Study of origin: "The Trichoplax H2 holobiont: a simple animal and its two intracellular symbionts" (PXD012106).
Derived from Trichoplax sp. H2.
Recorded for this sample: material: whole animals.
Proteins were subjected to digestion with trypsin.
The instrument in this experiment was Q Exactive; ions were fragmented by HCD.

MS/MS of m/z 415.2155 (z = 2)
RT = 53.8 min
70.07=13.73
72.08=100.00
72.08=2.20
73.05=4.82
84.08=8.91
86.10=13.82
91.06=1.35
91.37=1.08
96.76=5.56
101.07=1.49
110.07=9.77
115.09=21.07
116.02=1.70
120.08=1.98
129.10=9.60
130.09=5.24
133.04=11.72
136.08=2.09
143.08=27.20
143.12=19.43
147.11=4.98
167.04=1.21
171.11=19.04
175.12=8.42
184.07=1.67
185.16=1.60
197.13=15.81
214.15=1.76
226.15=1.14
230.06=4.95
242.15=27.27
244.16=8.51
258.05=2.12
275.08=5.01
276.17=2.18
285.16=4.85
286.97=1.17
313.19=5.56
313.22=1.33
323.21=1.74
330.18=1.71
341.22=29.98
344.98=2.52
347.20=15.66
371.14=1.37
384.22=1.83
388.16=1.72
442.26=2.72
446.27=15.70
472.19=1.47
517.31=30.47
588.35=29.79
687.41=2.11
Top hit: C[Carbamidomethyl]NLTPPK (confidence 0.99)
Formula: C35H60N10O11S
Precursor error: +0.1 ppm
Bond coverage: 5 of 6
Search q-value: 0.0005
From protein: Dolichyl-diphosphooligosaccharide--protein glycosyltransferase subunit 2 (TRIADDRAFT_64329, B3SAA0)
Residues the ladder does not order: C1-N2
Annotated peaks: 147.11 = y1; 244.16 = y2; 341.22 = y3; 442.26 = y4; 275.08 = b2; 388.16 = b3; 129.10 = y1-H2O; 130.09 = y1-NH3; 226.15 = y2-H2O; 323.21 = y3-H2O; 258.05 = b2-NH3; 371.14 = b3-NH3; 472.19 = b4-NH3; 133.04 = a1; 70.07 = Imm-P; 84.08 = Imm-K-NH3; 86.10 = Imm-L/I